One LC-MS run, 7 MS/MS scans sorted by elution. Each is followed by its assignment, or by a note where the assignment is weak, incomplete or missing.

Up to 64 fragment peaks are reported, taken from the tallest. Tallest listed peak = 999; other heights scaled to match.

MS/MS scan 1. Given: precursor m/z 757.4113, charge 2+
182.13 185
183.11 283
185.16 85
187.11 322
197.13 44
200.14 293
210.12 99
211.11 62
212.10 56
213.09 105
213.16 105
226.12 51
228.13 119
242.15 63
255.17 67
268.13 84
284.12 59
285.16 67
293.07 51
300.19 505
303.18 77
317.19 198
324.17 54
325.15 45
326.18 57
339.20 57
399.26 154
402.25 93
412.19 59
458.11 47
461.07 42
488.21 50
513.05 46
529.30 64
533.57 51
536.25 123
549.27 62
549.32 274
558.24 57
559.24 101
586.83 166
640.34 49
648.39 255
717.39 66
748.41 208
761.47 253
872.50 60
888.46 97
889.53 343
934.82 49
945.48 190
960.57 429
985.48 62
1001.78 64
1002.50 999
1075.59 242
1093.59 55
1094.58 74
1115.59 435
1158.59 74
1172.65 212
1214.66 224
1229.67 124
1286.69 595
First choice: QVGGPN(+0.98)AQIVFVQR (confident)
Monoisotopic mass: 1512.8049 Da
Mass error: +2.1 ppm
Protein: Phosphate-binding protein (CT0895, Q8KDZ9)
Assignments: 303.18 y2 | 402.25 y3 | 549.32 y4 | 648.39 y5 | 761.47 y6 | 889.53 y7 | 960.57 y8 | 1075.59 y9 | 1172.65 y10 | 586.83 y10++ | 1229.67 y11 | 1286.69 y12 | 228.13 b2 | 285.16 b3 | 872.50 y7-NH3 | 210.12 b2-H2O | 211.11 b2-NH3 | 268.13 b3-NH3 | 324.17 b4-H2O | 325.15 b4-NH3 | 536.25 b6-H2O | 200.14 a2 | 748.41 p-H2O++ | 185.16 internal IV-CO | 212.10 internal GGP | 213.09 internal PN(+0.98) | 213.16 internal IV | 242.15 internal QI | 284.12 internal PN(+0.98)A | 412.19 internal PN(+0.98)AQ

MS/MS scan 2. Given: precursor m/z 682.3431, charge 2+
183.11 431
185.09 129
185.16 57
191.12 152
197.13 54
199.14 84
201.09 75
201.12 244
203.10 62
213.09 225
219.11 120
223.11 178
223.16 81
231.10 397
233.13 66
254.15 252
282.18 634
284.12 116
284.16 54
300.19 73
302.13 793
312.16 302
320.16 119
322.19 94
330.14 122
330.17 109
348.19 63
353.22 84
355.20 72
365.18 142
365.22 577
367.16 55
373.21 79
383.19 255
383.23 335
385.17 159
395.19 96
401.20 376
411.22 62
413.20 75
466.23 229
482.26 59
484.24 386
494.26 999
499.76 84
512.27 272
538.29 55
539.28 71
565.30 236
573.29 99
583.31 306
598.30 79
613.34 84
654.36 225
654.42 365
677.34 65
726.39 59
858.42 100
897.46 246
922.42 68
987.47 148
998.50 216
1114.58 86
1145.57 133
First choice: FAFTGNKFEFR (probable)
Monoisotopic mass: 1362.6721 Da
Mass error: -0.3 ppm
Protein: Glutamine synthetase (glnA, Q8KCK4)
Specificity: one end was not made by the enzyme
Assignments: 322.19 y2 | 598.30 y4 | 726.39 y5 | 897.46 y7 | 998.50 y8 | 499.76 y8++ | 1145.57 y9 | 573.29 y9++ | 219.11 b2 | 191.12 a2

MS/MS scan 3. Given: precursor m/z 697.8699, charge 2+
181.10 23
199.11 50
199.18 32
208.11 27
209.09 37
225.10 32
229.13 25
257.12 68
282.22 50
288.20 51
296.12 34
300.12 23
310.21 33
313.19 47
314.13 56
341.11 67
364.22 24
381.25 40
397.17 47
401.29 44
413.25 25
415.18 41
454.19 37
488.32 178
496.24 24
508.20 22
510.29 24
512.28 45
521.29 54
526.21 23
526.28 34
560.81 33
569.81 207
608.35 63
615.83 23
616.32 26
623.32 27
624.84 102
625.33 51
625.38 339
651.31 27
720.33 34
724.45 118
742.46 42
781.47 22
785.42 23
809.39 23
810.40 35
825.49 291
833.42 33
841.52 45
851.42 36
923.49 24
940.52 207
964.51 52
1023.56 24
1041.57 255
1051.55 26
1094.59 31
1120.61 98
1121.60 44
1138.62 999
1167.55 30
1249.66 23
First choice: GAQPTDTVHSLIR (confident)
Monoisotopic mass: 1393.7314 Da
Mass error: -4.4 ppm
Protein: Small ribosomal subunit protein bS16 (rpsP, Q8KD88)
Specificity: one end was not made by the enzyme
Assignments: 288.20 y2 | 401.29 y3 | 488.32 y4 | 625.38 y5 | 724.45 y6 | 825.49 y7 | 413.25 y7++ | 940.52 y8 | 1041.57 y9 | 521.29 y9++ | 1138.62 y10 | 569.81 y10++ | 257.12 b3 | 608.35 y5-NH3 | 923.49 y8-NH3 | 1023.56 y9-H2O | 512.28 y9-H2O++ | 1120.61 y10-H2O | 1121.60 y10-NH3 | 560.81 y10-H2O++ | 1249.66 y11-NH3 | 624.84 y11-H2O++ | 625.33 y11-NH3++ | 229.13 a3 | 181.10 internal PT-H2O | 199.11 internal PT | 225.10 internal HS | 296.12 internal PTD-H2O | 314.13 internal PTD | 415.18 internal PTDT | 651.31 internal PTDTVH

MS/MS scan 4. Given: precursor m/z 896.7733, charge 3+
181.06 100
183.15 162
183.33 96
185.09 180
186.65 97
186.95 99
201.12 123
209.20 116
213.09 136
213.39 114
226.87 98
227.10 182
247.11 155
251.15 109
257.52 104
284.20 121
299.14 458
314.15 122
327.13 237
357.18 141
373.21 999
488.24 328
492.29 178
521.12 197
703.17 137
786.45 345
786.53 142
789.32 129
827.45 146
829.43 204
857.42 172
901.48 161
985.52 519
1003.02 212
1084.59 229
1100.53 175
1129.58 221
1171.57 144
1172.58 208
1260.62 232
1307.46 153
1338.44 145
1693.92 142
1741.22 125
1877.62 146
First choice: YYITSDDLVVM(+15.99)ASEVGVLDIDPEK as its M+1 isotope (probable)
Monoisotopic mass: 2686.2935 Da
Protein: Glutamate synthase [NADPH] large chain (gltB, Q8KFC6)
Assignments: 373.21 y3 | 488.24 y4 | 829.43 y7 | 985.52 y9 | 1084.59 y10 | 327.13 b2 | 1172.58 y22-NH3++ | 299.14 a2

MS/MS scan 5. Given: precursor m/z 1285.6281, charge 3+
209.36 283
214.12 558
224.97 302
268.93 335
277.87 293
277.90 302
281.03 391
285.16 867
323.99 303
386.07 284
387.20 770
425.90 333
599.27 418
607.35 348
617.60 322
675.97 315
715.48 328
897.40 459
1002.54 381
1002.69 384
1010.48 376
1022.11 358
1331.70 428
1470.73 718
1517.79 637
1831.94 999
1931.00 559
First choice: VNAFYDGFPINSPDSGEIVWQSVNMNAADKVEVLK as its M+1 isotope (possible)
Assignments: 715.48 y6 | 1331.70 y12 | 1517.79 y14 | 1831.94 y16 | 1931.00 y17 | 1470.73 y27++ | 214.12 b2 | 285.16 b3 | 599.27 internal PDSGEI

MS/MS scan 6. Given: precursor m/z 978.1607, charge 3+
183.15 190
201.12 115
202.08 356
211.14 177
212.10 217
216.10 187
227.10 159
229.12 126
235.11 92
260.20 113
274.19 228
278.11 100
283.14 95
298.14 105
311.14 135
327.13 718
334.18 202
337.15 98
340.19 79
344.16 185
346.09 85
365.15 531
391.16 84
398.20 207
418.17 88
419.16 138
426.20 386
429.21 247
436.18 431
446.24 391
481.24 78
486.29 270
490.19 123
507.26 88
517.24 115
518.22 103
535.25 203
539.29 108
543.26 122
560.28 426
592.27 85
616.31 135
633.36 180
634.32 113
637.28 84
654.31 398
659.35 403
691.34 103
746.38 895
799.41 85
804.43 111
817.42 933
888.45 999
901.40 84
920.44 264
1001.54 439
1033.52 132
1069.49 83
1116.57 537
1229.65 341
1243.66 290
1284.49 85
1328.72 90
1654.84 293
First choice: SNYAVVGLYFYPNDVIDIAASVNPSSR as its M+1 isotope (confident)
Monoisotopic mass: 2930.4450 Da
Protein: Glucose-1-phosphate thymidylyltransferase (rfbA, Q8KFM1)
Assignments: 446.24 y4 | 560.28 y5 | 659.35 y6 | 746.38 y7 | 817.42 y8 | 888.45 y9 | 1001.54 y10 | 1116.57 y11 | 1229.65 y12 | 1328.72 y13 | 1654.84 y16 | 202.08 b2 | 365.15 b3 | 436.18 b4 | 535.25 b5 | 634.32 b6 | 691.34 b7 | 804.43 b8 | 429.21 y4-NH3 | 543.26 y5-NH3 | 799.41 y8-H2O | 418.17 b4-H2O | 419.16 b4-NH3 | 517.24 b5-H2O | 518.22 b5-NH3 | 616.31 b6-H2O | 337.15 a3 | 507.26 a5 | 201.12 internal ID-CO | 212.10 internal PN | 229.12 internal ID | 235.11 internal YA | 278.11 internal NY | 283.14 internal YF-CO | 311.14 internal YF | 327.13 internal PND | 334.18 internal YAV | 398.20 internal SVNP | 426.20 internal PNDV | 481.24 internal GLYF | 490.19 internal YPND | 539.29 internal PNDVI | 654.31 internal PNDVID

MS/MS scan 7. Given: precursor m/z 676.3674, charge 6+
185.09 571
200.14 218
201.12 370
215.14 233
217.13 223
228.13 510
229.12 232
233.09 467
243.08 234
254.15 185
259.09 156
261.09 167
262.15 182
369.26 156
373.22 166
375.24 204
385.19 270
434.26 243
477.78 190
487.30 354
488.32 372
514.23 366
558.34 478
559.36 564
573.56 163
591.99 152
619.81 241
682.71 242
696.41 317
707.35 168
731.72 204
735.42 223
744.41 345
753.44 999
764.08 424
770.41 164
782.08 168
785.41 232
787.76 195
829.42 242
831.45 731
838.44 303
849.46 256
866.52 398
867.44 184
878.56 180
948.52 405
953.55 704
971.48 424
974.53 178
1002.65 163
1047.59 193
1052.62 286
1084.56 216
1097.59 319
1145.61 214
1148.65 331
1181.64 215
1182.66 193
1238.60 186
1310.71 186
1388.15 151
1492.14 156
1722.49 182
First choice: EMGLTVVAGHGLSVLNIAPFKELHDIEEVSIGHAIISR as its M+1 isotope (probable)
Monoisotopic mass: 4051.1565 Da
Protein: Pyridoxine 5'-phosphate synthase (pdxJ, Q8KFJ5)
Assignments: 262.15 y2 | 375.24 y3 | 488.32 y4 | 559.36 y5 | 696.41 y6 | 753.44 y7 | 866.52 y8 | 953.55 y9 | 1052.62 y10 | 1310.71 y12 | 838.44 y15++ | 682.71 y18+++ | 731.72 y19+++ | 1145.61 y20++ | 764.08 y20+++ | 787.76 y21+++ | 261.09 b2 | 735.42 y7-H2O | 243.08 b2-H2O | 514.23 b5-H2O | 233.09 a2 | 200.14 internal LN-CO | 201.12 internal TV | 215.14 internal LT | 228.13 internal LN | 229.12 internal DI | 259.09 internal EE | 373.22 internal PFK

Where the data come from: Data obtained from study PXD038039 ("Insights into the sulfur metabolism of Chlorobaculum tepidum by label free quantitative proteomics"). Species sampled: Chlorobaculum tepidum TLS. Experimental condition: material: whole cell lysate; time: 40 hours post incubation. The protein sample was treated with trypsin for digestion. Fragmented using HCD.